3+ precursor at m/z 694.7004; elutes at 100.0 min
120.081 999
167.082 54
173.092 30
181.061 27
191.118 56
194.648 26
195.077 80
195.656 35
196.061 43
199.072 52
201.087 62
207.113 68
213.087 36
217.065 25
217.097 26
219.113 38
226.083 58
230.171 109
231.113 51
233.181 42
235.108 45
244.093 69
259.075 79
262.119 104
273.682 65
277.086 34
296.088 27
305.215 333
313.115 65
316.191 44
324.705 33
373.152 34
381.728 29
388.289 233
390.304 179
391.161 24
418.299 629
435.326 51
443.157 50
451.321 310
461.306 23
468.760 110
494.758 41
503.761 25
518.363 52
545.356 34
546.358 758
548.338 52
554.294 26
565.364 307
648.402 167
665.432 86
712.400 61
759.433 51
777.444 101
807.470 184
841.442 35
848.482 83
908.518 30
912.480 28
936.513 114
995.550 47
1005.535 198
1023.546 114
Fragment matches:
m/z 451.321: y1 +K[+304.2071]
m/z 565.364: y2 +N
m/z 712.400: y3 +M[+15.9949]
m/z 841.442: y4 +E
m/z 912.480: y5 +A
m/z 418.299: b1 +[+304.2071]-I
m/z 546.358: b2 +Q
m/z 807.470: b4 +FN
m/z 936.513: b5 +E
m/z 1023.546: b6 +S
m/z 548.338: y2-NH3
m/z 648.402: y3-CH4SO
m/z 777.444: y4-CH4SO
m/z 848.482: y5-CH4SO
m/z 1005.535: b6-H2O
m/z 390.304: a1
m/z 518.363: a2
m/z 665.432: a3
m/z 908.518: a5
m/z 995.550: a6
m/z 173.092: int(AE-CO)
m/z 191.118: int(FA-CO)
m/z 201.087: int(AE)
m/z 207.113: int(SF-CO)
m/z 217.097: int(SF-H2O)
m/z 219.113: int(FA)
m/z 226.083: int(NE-H2O)
m/z 235.108: int(SF)
m/z 244.093: int(NE)
m/z 259.075: int(EM[+15.9949]-H2O)
m/z 262.119: int(FN)
m/z 277.086: int(EM[+15.9949])
m/z 373.152: int(FNE-H2O)
m/z 391.161: int(FNE)
m/z 120.081: Imm-F
m/z 305.215: intact tag
Candidate sequences:
1) [+304.2071]-IQFNESFAEM[+15.9949]NK[+304.2071] - secure
Mods: a TMTpro tag on the N-terminus, oxidation on M10 and a TMTpro tag on K12 | Monoisotopic mass: 2081.0749 Da

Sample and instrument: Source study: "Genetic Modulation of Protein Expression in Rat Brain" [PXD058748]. The sample was prepared from Rattus norvegicus. Sample details: material: whole brain. The protein sample was treated with trypsin for digestion. Spectra from Orbitrap Fusion, fragmentation method HCD.